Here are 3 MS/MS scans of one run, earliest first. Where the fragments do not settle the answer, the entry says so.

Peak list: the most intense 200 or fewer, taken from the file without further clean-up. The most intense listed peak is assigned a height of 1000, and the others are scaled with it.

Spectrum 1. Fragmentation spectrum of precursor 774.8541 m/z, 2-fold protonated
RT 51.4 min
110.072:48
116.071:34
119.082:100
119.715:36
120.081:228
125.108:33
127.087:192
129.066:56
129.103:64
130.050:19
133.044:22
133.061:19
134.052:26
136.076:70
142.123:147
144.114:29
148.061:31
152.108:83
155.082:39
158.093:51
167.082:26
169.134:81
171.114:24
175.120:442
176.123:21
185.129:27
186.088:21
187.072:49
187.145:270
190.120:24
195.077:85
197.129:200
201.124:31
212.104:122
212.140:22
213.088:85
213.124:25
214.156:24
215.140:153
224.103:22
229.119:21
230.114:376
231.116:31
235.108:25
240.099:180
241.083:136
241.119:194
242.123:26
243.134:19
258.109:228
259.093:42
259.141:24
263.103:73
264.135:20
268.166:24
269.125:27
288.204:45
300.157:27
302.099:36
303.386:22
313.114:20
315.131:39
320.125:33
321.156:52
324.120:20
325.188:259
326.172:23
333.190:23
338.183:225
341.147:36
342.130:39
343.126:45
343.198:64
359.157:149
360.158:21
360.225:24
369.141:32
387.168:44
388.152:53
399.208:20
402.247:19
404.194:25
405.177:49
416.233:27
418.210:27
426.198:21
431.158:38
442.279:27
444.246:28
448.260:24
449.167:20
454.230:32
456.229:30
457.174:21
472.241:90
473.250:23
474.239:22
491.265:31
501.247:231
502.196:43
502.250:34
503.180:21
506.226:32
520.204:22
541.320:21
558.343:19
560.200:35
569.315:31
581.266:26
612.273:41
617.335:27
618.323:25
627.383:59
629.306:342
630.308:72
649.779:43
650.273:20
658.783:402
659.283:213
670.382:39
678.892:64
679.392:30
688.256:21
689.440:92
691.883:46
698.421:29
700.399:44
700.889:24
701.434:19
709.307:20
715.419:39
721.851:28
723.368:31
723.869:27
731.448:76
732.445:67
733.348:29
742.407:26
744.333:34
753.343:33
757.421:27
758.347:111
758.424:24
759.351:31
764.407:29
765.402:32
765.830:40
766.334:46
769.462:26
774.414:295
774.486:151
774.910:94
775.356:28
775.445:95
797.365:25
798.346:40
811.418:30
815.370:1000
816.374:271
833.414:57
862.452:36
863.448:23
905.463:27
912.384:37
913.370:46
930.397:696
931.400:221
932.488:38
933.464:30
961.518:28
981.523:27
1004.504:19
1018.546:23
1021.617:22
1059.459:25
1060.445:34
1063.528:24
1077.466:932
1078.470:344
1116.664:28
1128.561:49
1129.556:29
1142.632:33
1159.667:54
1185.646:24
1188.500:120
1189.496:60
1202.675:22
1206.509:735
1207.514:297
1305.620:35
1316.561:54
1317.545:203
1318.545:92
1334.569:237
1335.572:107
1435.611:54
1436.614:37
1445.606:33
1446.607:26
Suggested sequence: LTQEFDGEQYYR
How sure: firm, 99%
Fragment annotation:
ion	m/z
y6	815.370
y8	1077.466
y9	1206.509
y7	930.397
y1	175.120
y10-H2O++	658.783
int(TQ)	230.114
y8 iso1	1078.470
y4	629.306
y9 iso1	1207.514
y6 iso1	816.374
a2	187.145
b3-H2O	325.188
y10	1334.569
y3	501.247
F immonium	120.081
int(QE)	258.109
y2	338.183
y7 iso1	931.400
y10-H2O++ iso1	659.283
y10-NH3	1317.545
b2-H2O	197.129
int(QE-H2O)	240.099
b2	215.140
int(TQE)	359.157
int(TQ-H2O)	212.104
y9-H2O	1188.500
y5	758.347
y10 iso1	1335.572
y10-NH3 iso1	1318.545
b4	472.241
int(FD)	263.103
y4 iso1	630.308
Y immonium	136.076
b3	343.198
y9-H2O iso1	1189.496
y10-H2O	1316.561
y11	1435.611
y2-NH3	321.156
y1-NH3	158.093
int(GE)	187.072
int(QEF)	405.177
y7-NH3	913.370
p-NH3++	766.334
int(QEF-H2O)	387.168
y4-NH3	612.273
y6-NH3	798.346
int(GEQ)	315.131
y7-H2O	912.384
y11 iso1	1436.614
int(TQE-H2O)	341.147
int(DGE)	302.099
y8-NH3	1060.445
y3 iso1	502.250
int(FDG)	320.125
int(TQEF)	506.226
b4-H2O	454.230
y5 iso1	759.351
int(TQ) iso1	231.116
a4	444.246
int(FD-CO)	235.108
y6-H2O	797.365
y8-H2O	1059.459
b3-NH3	326.172
int(QEFD)	520.204
y1 iso1	176.123
int(TQE) iso1	360.158
int(EFDG)	449.167
y11-H2O++	709.307

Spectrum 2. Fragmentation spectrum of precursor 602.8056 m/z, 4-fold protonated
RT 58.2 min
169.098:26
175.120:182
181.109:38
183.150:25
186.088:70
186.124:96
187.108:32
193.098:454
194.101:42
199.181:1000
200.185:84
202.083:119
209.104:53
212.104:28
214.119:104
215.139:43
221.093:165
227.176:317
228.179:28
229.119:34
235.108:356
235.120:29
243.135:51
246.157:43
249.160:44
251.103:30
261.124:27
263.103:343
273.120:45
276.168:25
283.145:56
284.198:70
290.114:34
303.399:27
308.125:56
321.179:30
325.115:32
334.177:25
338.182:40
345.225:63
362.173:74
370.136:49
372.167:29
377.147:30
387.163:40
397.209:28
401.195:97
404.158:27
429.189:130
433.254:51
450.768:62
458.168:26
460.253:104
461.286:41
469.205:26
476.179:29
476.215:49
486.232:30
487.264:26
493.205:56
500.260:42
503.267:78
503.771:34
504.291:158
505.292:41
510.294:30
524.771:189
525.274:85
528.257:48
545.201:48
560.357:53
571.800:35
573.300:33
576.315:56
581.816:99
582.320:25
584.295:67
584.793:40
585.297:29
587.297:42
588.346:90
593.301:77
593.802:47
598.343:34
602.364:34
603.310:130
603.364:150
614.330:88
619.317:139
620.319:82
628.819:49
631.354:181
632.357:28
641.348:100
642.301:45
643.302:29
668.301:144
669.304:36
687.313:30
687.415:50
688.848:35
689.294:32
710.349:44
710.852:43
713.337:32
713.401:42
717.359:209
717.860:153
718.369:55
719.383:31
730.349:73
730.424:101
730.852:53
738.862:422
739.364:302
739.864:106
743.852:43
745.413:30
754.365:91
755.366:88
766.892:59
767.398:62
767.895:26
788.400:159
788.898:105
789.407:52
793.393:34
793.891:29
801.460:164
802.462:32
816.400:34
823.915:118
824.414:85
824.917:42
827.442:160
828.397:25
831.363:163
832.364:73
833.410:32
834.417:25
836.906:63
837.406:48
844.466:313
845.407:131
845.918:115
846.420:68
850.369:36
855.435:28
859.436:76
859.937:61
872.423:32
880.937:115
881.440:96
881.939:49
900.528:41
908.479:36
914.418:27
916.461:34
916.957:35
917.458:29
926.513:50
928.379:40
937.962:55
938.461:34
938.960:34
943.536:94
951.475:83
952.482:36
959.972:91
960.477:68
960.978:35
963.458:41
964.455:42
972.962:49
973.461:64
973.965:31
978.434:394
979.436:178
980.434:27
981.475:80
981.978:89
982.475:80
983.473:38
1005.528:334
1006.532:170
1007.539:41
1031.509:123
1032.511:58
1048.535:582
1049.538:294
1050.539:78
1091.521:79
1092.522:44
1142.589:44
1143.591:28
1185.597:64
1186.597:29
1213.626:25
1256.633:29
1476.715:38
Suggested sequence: IIGYSNANVGYAHPYFHASK[Carbamyl]R
How sure: good, 85%
Fragment annotation:
ion	m/z
a2	199.181
y8	1048.535
y12++	738.862
b2	227.176
y12++ iso1	739.364
y8 iso1	1049.538
y8++	524.771
y1	175.120
y13++	788.400
y4	504.291
int(GYAH)	429.189
y8-NH3	1031.509
y15++	880.937
y12++ iso2	739.864
y13++ iso1	788.898
y5	641.348
y15++ iso1	881.440
y17++ iso1	981.978
y8++ iso1	525.274
a2 iso1	200.185
y7	951.475
y17++ iso2	982.475
y17++	981.475
y19++	1091.521
y8 iso2	1050.539
y9++	593.301
y12-NH3++	730.349
b3	284.198
y9-H2O++	584.295
y17-NH3++ iso1	973.461
y9	1185.597
y14-NH3++	836.906
y8-NH3 iso1	1032.511
int(GYS)	308.125
y16++	937.962
y12-NH3++ iso1	730.852
y13++ iso2	789.407
y3	433.254
y15++ iso2	881.939
y17-NH3++	972.962
y10++	628.819
y14-NH3++ iso1	837.406
y9++ iso1	593.802
int(SNA)	273.120
y11++	710.349
y11++ iso1	710.852
y4 iso1	505.292
y9-H2O++ iso1	584.793
int(SNAN)	387.163
y12	1476.715
y7 iso1	952.482
int(GYS-H2O)	290.114
y16++ iso2	938.960
y16++ iso1	938.461
y15-NH3++	872.423
b8	833.410
y17-NH3++ iso2	973.965
y5++	321.179
int(YAH)	372.167
y9 iso1	1186.597
y10	1256.633
y9-H2O++ iso2	585.297
b2 iso1	228.179
y4-NH3	487.264
int(IGY)	334.177
b8 iso1	834.417

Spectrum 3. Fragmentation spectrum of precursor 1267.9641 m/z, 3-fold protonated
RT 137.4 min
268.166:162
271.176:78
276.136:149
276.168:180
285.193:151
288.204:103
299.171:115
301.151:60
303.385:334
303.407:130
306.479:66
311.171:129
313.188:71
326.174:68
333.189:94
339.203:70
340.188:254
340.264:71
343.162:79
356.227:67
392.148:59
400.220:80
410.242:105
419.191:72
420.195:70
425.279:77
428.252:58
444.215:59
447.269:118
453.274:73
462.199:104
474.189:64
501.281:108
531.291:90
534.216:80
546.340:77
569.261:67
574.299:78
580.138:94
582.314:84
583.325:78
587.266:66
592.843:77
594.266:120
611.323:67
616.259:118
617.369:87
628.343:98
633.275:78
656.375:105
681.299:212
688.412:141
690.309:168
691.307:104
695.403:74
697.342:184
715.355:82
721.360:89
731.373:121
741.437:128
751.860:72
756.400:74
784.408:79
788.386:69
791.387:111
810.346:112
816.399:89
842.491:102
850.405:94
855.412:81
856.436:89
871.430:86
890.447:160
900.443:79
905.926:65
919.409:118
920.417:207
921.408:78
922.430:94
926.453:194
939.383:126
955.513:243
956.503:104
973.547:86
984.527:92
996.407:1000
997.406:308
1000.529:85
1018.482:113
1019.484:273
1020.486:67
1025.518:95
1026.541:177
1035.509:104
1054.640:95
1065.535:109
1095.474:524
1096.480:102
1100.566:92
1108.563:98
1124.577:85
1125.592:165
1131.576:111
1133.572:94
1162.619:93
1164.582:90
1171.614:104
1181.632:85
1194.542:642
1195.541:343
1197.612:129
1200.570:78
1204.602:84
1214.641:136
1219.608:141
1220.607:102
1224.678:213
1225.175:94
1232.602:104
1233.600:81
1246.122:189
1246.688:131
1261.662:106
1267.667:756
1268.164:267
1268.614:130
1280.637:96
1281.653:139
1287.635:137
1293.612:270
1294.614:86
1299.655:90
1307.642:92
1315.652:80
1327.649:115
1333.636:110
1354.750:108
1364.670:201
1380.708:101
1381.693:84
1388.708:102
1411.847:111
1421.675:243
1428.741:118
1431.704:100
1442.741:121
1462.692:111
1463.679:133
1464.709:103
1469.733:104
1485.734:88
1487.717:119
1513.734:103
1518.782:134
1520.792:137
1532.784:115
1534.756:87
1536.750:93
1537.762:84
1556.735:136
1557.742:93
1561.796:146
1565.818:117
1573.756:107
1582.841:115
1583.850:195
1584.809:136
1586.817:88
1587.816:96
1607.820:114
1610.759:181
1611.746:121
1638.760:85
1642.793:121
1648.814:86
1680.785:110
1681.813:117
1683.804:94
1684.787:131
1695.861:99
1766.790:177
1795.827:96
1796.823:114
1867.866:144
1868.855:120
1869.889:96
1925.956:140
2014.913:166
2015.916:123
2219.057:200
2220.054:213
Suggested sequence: ILIAGC[Carbamidomethyl]PM[Oxidation]VAGNTK[Formyl]IPELIEDTGAVVVGEESC[Carbamidomethyl]TGTR
How sure: speculative, 25%
Fragment annotation:
ion	m/z
y9	996.407
y11	1194.542
y10	1095.474
y11 iso1	1195.541
y9 iso1	997.406
y12	1293.612
int(IPE)	340.188
y14	1421.675
y21 iso1	2220.054
y6	681.299
y21	2219.057
b15	1583.850
b24-H2O++	1246.122
int(PELIED)	697.342
y2	276.168
y17	1766.790
b23++	1219.608
y8	939.383
y5	594.266
b15-H2O	1565.818
y7	810.346
b21-H2O++	1131.576
y10 iso1	1096.480
b6	628.343
y3	333.189
y12 iso1	1294.614
int(PELIE)	582.314
int(IPEL)	453.274
b3	340.264

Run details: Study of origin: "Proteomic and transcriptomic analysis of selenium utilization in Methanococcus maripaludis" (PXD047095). Organism of origin: Methanococcus maripaludis. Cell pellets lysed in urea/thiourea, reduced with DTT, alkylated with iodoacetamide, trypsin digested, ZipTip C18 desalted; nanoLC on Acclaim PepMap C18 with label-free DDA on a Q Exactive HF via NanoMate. The sample: strain: JJ (DSM 2067); genome: CP026606; material: cells; medium: McSe medium. The peptides result from digestion with trypsin. The method of fragmentation was HCD.